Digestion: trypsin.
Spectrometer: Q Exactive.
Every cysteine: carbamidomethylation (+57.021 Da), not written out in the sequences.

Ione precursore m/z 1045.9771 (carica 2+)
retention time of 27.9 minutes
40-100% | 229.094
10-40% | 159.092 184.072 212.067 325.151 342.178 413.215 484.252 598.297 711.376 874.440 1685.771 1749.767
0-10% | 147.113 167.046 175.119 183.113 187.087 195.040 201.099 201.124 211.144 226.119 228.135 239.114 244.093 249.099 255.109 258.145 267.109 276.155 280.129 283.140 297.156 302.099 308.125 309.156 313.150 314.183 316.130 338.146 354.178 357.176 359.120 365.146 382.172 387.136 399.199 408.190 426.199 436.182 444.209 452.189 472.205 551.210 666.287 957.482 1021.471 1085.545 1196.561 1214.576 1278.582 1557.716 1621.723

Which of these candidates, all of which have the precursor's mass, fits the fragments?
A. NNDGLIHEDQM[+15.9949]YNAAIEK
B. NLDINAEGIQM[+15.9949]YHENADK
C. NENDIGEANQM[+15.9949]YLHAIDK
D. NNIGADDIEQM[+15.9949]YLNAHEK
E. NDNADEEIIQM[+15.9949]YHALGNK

The answer is D.

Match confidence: near certain
Marked peaks:
* 229.094 = b2
* 212.067 = b2-NH3
* 342.178 = b3
* 598.297 = y5
* 1685.771 = y15-CH4SO
* 711.376 = y6
* 1749.767 = y15
* 413.215 = y3
* 874.440 = y7
* 484.252 = y4
* 325.151 = b3-NH3
* 359.120 = internal GADD
* 1557.716 = y13-CH4SO
* 201.099 = a2
* 267.109 = internal HE
* 1278.582 = y10
* 957.482 = y8-CH4SO
* 1214.576 = y10-CH4SO
* 1021.471 = y8
* 244.093 = internal GAD
* 1621.723 = y13
* 258.145 = y2-H2O
* 302.099 = internal ADD
* 382.172 = b4-NH3
* 147.113 = y1
* 1085.545 = y9-CH4SO
* 314.183 = a3
* 357.176 = internal IGAD
* 452.189 = internal NAHE
* 399.199 = b4
* 228.135 = internal NI
* 276.155 = y2
* 239.114 = internal HE-CO
* 338.146 = internal AHE
* 249.099 = internal HE-H2O